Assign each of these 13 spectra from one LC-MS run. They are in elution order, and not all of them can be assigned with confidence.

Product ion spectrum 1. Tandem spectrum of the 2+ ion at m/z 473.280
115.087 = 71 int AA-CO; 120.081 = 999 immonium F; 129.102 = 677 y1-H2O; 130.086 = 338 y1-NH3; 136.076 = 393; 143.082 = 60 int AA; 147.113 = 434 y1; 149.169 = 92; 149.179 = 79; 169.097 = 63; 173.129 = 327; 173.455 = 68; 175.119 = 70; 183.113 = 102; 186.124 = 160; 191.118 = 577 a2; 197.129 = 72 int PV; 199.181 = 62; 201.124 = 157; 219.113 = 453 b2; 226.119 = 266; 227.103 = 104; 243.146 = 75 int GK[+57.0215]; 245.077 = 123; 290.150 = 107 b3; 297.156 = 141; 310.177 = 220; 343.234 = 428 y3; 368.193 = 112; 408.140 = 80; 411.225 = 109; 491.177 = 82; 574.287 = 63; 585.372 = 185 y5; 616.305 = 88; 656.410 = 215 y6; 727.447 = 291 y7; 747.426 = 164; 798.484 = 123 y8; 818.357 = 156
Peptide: FAAAGK[+57.0215]PVK
Reliability: moderate, 75%
Alternative assignments: none found

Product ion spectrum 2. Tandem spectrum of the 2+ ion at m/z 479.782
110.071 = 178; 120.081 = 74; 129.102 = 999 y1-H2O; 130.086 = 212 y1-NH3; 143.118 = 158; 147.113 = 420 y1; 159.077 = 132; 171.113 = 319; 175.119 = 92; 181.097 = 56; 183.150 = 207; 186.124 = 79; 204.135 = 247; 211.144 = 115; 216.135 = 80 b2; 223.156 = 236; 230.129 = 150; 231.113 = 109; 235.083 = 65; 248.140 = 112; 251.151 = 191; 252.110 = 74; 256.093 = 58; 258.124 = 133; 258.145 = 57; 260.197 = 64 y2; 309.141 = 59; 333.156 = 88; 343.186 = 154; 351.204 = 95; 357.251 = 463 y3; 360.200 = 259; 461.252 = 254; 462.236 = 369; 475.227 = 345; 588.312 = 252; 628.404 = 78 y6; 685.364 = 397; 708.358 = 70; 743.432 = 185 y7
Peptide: SKN[+0.9840]ASLPLK
Reliability: very strong, 99%
Alternative assignments: none found
Bonds covered: 5 of 8
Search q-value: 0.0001
Species: Fusobacterium nucleatum
Order not fixed by the main ion series: S1-K2, A4-L6

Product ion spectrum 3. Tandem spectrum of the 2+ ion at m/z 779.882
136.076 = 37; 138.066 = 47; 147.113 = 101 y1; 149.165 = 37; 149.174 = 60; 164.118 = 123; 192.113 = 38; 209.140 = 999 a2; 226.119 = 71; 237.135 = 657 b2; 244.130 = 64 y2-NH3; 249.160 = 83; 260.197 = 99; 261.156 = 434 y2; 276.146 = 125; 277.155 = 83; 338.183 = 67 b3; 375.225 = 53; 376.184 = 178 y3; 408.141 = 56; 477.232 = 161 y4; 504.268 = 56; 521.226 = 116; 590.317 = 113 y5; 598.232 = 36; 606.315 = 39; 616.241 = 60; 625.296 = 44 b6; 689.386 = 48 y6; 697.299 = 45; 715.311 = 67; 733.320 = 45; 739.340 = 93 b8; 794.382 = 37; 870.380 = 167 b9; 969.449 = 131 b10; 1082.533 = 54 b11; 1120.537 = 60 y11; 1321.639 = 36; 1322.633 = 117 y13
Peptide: HVTTGEGGMVLTN[+0.9840]NK
Reliability: very strong, 98%
Alternative assignments: none found
Bonds covered: 11 of 14
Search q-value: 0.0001
Species: Fusobacterium nucleatum
Order not fixed by the main ion series: H1-V2, G5-E6

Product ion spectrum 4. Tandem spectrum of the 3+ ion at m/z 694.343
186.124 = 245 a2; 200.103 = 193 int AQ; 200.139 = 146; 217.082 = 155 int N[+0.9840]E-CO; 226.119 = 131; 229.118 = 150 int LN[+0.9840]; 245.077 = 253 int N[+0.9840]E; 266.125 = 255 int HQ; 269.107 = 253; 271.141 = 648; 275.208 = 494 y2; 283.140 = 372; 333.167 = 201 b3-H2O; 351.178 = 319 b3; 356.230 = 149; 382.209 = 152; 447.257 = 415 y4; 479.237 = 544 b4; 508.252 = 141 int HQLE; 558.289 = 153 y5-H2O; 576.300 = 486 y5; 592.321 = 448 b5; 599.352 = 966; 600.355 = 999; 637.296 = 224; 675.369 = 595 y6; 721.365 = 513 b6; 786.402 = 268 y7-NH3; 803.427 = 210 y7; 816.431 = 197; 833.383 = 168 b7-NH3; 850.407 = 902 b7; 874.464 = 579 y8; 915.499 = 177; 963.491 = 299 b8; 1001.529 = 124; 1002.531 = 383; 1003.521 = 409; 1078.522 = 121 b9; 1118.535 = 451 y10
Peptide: NVHQLEELN[+0.9840]EAQVEGDKK
Reliability: very strong, 99%
Alternative assignments: none found
Bonds covered: 13 of 17
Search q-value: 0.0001
Species: Fusobacterium nucleatum
Order not fixed by the main ion series: N1-H3, G15-D16

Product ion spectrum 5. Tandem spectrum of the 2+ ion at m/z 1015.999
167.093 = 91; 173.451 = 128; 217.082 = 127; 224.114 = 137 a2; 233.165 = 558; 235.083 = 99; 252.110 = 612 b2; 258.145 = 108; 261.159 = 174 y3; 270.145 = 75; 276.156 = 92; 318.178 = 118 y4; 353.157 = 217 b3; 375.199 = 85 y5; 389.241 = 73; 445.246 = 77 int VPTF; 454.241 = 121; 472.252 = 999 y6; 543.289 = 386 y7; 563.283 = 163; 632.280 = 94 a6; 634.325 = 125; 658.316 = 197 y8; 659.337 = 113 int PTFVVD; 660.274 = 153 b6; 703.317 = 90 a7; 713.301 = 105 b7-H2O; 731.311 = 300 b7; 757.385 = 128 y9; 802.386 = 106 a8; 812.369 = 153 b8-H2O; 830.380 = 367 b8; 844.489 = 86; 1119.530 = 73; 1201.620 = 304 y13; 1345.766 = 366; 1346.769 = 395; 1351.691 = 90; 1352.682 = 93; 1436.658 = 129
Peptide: GH[+57.0215]TSGYAVPTFVVDAPGGGGK
Reliability: moderate, 65%
Alternative assignments: [+57.0215]-GHTSGYAVPTFVVDAPGGGGK, very weak, 10%
The peaks do not settle the modification site.

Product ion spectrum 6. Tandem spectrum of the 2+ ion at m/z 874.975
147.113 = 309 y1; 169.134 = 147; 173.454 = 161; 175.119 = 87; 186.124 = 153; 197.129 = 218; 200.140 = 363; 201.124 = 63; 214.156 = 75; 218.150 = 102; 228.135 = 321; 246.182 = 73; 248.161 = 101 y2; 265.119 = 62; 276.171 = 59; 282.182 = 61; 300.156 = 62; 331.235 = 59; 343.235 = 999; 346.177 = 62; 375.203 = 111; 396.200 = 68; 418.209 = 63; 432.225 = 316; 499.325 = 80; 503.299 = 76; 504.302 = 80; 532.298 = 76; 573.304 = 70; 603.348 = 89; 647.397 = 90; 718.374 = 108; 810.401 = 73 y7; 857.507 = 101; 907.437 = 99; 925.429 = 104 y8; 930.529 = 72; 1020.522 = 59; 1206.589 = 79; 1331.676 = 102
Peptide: KVLADIALN[+0.9840]NATEFTK
Reliability: moderate, 70%
Alternative assignments: none found

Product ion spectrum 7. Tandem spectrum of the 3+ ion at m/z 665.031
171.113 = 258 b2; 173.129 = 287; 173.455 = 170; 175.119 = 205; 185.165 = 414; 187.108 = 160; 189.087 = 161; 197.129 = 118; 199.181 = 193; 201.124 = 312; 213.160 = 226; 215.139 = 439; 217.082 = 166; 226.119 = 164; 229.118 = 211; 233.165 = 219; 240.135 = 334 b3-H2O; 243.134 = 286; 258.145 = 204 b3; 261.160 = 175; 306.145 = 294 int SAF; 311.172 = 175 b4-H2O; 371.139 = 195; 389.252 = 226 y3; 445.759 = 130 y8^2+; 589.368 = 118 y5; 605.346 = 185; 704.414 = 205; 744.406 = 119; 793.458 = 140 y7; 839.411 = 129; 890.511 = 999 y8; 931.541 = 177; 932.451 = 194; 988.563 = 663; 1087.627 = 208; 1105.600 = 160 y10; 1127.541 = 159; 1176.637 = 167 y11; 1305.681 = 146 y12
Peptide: GISAFIVEANTPGFSIGK[+57.0215]K
Reliability: weak, 50%
Alternative assignments: GISAFIVEANTPGFSIGKK[+57.0215], very weak, 25%
The peaks do not settle the modification site.

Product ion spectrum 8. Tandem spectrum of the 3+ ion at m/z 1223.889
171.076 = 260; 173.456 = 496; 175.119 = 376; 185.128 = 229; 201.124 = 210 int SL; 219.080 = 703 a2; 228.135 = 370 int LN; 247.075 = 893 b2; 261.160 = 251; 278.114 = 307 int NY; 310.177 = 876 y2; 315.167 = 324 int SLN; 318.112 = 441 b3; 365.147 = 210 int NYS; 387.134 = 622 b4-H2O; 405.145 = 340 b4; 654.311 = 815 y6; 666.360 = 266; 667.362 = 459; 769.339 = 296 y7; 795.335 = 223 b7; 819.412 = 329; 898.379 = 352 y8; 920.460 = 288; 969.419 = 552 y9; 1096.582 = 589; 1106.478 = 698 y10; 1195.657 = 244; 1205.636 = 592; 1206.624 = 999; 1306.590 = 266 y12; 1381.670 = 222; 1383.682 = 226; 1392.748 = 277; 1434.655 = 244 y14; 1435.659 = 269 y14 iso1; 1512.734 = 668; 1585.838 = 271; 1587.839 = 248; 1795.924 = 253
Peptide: DMASLNYSNLNSTAFNSYLQGATVHAEN[+0.9840]GATDYK isolated at M+1
Reliability: strong, 90%
Alternative assignments: none found
Bonds covered: 12 of 33
Species: Fusobacterium nucleatum
Order not fixed by the main ion series: D1-M2, L5-Y7, S8-Q20, G21-A22, T23-V24, G29-D32, Y33-K34

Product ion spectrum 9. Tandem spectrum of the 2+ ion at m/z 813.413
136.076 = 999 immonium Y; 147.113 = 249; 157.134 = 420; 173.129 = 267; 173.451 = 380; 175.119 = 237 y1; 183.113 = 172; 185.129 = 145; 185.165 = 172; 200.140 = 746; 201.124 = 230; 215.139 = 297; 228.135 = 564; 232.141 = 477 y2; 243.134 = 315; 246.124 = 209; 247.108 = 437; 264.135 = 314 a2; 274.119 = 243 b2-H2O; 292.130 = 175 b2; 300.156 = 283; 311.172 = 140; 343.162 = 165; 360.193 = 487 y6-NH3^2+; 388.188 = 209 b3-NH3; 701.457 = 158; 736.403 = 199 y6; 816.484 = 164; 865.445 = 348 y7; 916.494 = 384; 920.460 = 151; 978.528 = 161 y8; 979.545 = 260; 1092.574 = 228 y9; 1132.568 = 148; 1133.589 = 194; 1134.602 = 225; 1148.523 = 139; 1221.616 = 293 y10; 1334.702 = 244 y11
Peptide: QYIENIEYLLN[+0.9840]GR
Reliability: very strong, 98%
Alternative assignments: none found
Bonds covered: 8 of 12
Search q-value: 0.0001
Species: Fusobacterium nucleatum
Order not fixed by the main ion series: Q1-Y2, Y8-N11

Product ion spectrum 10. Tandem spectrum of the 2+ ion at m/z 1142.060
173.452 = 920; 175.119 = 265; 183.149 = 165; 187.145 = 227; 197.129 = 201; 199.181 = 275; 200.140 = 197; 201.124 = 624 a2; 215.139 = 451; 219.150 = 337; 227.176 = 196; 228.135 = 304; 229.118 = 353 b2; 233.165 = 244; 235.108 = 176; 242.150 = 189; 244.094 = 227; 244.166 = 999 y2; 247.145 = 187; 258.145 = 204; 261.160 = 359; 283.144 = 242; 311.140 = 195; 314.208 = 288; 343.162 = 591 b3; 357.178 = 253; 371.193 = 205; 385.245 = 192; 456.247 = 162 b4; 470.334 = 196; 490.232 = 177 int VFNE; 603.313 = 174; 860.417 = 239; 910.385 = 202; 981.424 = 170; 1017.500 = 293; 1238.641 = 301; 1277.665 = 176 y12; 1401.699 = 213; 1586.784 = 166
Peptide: DINLNGSGSFGMVTVFNEGVPK isolated at M+1
Reliability: weak, 45%
Alternative assignments: DINLN[+0.9840]GSGSFGMVTVFNEGVPK, very weak, 15%
Either deamidation, or the instrument picked a heavier isotope.

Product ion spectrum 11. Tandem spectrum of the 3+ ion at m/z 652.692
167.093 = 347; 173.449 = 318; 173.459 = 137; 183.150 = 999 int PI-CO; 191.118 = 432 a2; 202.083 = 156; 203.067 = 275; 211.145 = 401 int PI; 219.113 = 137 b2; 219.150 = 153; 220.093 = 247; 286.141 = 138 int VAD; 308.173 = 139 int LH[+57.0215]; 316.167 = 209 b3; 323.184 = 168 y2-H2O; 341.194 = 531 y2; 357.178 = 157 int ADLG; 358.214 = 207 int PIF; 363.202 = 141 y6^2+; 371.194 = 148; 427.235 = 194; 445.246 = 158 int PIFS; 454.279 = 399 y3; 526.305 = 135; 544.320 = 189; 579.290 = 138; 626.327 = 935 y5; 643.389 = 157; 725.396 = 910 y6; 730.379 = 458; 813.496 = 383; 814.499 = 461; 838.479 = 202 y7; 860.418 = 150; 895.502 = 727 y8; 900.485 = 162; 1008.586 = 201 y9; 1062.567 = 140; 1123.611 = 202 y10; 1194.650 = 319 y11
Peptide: FAPIFSVADLGIVGDLH[+57.0215]K
Reliability: moderate, 75%
Alternative assignments: none found

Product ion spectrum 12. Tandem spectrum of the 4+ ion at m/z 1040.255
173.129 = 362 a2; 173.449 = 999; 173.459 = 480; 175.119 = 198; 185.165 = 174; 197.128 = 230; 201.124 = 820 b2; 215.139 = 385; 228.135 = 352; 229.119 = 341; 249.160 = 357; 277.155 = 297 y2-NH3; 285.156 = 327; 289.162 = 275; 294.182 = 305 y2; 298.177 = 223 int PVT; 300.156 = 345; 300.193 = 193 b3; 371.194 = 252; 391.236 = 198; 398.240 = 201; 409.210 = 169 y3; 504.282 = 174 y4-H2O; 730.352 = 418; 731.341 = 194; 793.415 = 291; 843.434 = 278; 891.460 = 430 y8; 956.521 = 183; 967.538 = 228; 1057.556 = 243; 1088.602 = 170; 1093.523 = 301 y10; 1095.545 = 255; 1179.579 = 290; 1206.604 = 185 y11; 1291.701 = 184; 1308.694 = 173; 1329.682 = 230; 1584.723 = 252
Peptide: SLVEPVTLAGIFAGAN[+0.9840]GAMVEVHENPDC[+57.0215]ALSDGPQSLDFK isolated at M+1
Reliability: weak, 40%
Alternative assignments: SLVEPVTLAGIFAGANGAMVEVHENPDC[+57.0215]ALSDGPQSLDFK isolated at M+2, very weak, 10%; SLVEPVTLAGIFAGANGAMVEVHEN[+0.9840]PDC[+57.0215]ALSDGPQSLDFK isolated at M+1, very weak, 5%
Either deamidation, or the instrument picked a heavier isotope.

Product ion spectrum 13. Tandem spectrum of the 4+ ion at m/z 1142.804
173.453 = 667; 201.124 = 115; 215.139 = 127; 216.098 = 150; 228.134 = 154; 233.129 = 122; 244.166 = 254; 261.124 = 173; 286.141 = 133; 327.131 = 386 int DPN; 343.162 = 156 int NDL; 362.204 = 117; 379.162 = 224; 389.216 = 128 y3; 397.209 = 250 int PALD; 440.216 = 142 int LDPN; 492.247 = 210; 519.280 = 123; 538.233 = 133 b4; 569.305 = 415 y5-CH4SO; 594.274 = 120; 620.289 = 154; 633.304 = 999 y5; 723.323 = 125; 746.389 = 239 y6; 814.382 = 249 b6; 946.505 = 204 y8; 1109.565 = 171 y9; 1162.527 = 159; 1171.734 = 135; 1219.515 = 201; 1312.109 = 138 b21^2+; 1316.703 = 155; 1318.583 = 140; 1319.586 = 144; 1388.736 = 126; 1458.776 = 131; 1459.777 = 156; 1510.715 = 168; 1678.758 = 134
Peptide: KYMDYLPAYDLEFFRVDEPTEPALDPNDLYSIIPM[+15.9949]NQK isolated at M+1
Reliability: weak, 55%
Alternative assignments: none found

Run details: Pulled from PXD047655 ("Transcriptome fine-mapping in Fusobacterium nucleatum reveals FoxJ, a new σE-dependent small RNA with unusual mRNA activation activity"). The sample under study is from Fusobacterium nucleatum subsp. nucleatum ATCC 23726. Enzyme used for proteolysis: trypsin. The spectra come from Orbitrap Fusion, and fragmentation was by HCD.